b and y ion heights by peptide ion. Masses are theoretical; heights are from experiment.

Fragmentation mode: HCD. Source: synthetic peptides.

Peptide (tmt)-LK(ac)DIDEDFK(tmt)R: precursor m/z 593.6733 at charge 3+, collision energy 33
175.119 11 y1
266.692 2 y2++
314.697 2 b3++
340.226 70 y3++
343.254 6 b1
397.740 19 y4++
462.261 100 y5++
513.360 5 b2
519.775 3 y6++
576.317 60 y7++
628.387 42 b3
633.830 4 y8++
679.445 2 y3
718.883 8 y9++
741.471 5 b4
802.950 14 b9++
856.498 37 b5
985.540 4 b6
1038.542 1 y6
1100.567 16 b7

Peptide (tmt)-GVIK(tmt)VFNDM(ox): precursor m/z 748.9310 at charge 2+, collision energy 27
281.080 2 y2
287.192 2 b1
386.260 6 b2
395.123 3 y3
428.805 5 b4++
478.339 10 b5++
499.344 6 b3
542.192 2 y4
551.873 12 b6++
608.895 16 b7++
666.408 100 b8++
856.602 3 b4
955.670 2 b5
1102.739 2 b6
1111.602 3 y7

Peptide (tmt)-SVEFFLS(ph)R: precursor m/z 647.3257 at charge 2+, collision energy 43
175.119 40 y1
317.202 40 b1
416.271 25 b2
545.313 100 b3
692.382 57 b4
839.450 17 b5

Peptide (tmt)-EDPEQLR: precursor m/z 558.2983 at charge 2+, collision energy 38
175.119 19 y1
288.203 2 y2
359.213 8 b1
416.262 11 y3
474.240 87 b2
571.292 5 b3
642.357 100 y5
700.335 15 b4
757.384 4 y6
828.394 14 b5
941.478 3 b6

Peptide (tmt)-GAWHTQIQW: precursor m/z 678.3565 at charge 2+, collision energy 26
205.097 2 y1
333.156 14 y2
341.187 3 b4++
358.229 2 b2
391.711 6 b5++
446.240 5 y3
455.740 50 b6++
512.282 54 b7++
544.308 6 b3
574.298 2 y4
576.312 100 b8++
675.346 2 y5
681.367 18 b4
782.415 12 b5
812.405 2 y6
910.473 22 b6
1023.557 30 b7
1151.616 1 b8

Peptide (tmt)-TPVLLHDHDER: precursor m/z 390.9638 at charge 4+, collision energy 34
175.119 9 y1
270.116 1 y6+++
278.627 1 y4++
304.162 51 y2
331.218 100 b1
336.141 2 y5++
404.670 36 y6++
419.188 5 y3
428.271 1 b2
461.212 10 y7++
517.754 6 y8++
527.339 24 b3
556.247 22 y4
640.423 4 b4
671.274 22 y5
808.333 8 y6
921.417 1 y7

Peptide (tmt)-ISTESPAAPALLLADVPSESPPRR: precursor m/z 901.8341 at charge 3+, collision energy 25
175.119 4 y1
306.682 9 y5++
343.254 8 b1
430.286 1 b2
463.246 9 y8++
512.780 100 y9++
525.326 1 y4
570.294 1 y10++
612.358 4 y5
660.377 4 b4
859.483 1 y16++
915.498 1 b7
925.485 4 y8
979.047 4 y19++
986.536 8 b8
1022.563 5 y20++
1024.553 1 y9
1087.084 3 y21++
1137.608 3 y22++
1139.580 1 y10
1154.625 1 b10
1181.124 12 y23++
1265.192 4 b23++
1679.942 17 b15

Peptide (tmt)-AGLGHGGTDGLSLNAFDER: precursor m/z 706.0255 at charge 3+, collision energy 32
120.081 4 Imm-F
175.119 21 y1
301.207 5 b1
304.162 80 y2
333.200 45 b5++
358.229 10 b2
361.711 43 b6++
390.222 32 b7++
419.188 7 y3
440.746 11 b8++
471.313 21 b3
498.259 51 b9++
526.770 71 b10++
528.334 100 b4
566.257 9 y4
583.312 12 b11++
626.828 15 b12++
637.294 16 y5
665.393 24 b5
683.370 2 b13++
722.415 7 b6
740.391 5 b14++
751.337 34 y6
775.910 3 b15++
779.436 4 b7
794.871 2 y15++
864.421 25 y7
880.484 2 b8
951.453 63 y8
995.511 6 b9
1052.532 5 b10
1064.537 12 y9
1121.559 42 y10
1165.616 3 b11
1236.585 16 y11
1252.648 1 b12
1337.633 8 y12
1394.655 10 y13
1451.676 16 y14

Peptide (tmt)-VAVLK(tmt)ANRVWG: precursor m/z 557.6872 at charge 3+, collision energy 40
262.119 27 y2
329.239 75 b1
400.276 69 b2
485.347 100 b5++
499.344 70 b3
517.288 12 y4
520.865 45 b6++
530.317 19 y7++
577.887 55 b7++
612.428 33 b4
631.331 12 y5
636.393 21 y9++
671.911 77 y10++
702.368 23 y6
1059.626 7 y7
1172.710 8 y8
1342.816 15 y10

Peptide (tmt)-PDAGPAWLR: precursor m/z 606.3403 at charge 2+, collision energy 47
175.119 100 y1
288.203 14 y2
442.250 63 b2
474.282 6 y3
513.287 19 b3
545.319 2 y4
570.308 56 b4
642.372 5 y5
667.361 12 b5
699.394 7 y6
738.398 30 b6
770.431 47 y7
885.458 3 y8
924.478 2 b7

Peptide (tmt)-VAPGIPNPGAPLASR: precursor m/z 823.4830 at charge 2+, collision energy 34
175.119 16 y1
262.151 4 y2
329.239 100 b1
333.188 4 y3
384.722 2 y8++
400.276 80 b2
446.272 1 y4
490.270 2 y10++
497.328 3 b3
543.325 21 y5
554.350 39 b4
614.362 5 y6
623.849 1 y13++
659.367 2 y14++
667.434 41 b5
671.383 4 y7
768.436 36 y8
878.530 12 b7
882.479 6 y9
979.532 77 y10
1032.604 2 b9
1092.616 5 y11
1103.641 5 b10
1149.637 11 y12
1246.690 74 y13
1317.727 37 y14
1471.847 4 b14

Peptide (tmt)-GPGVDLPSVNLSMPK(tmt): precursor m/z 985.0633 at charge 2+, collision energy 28
287.192 12 b1
473.328 100 y2
540.334 12 b4
604.369 12 y3
655.361 62 b5
691.401 12 y4
768.445 25 b6
841.971 6 y14++
918.528 6 y6
1201.681 12 y9
1314.765 12 y10

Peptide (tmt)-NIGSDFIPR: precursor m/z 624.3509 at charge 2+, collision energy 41
175.119 28 y1
272.172 48 y2
344.213 49 b1
385.256 6 y3
457.297 16 b2
514.319 9 b3
532.324 63 y4
601.351 8 b4
647.351 2 y5
716.378 100 b5
734.383 2 y6
791.405 9 y7
863.446 20 b6
904.489 6 y8
976.530 2 b7

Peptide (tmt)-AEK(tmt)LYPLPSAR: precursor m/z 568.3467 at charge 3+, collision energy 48
175.119 100 y1
246.156 15 y2
301.207 32 b1
333.188 8 y3
394.258 68 b3++
430.241 86 y4
450.800 82 b4++
532.331 55 b5++
543.325 7 y5
580.858 5 b6++
637.400 3 b7++
640.378 32 y6
787.508 6 b3
803.441 11 y7
900.592 3 b4
916.525 6 y8
1063.655 1 b5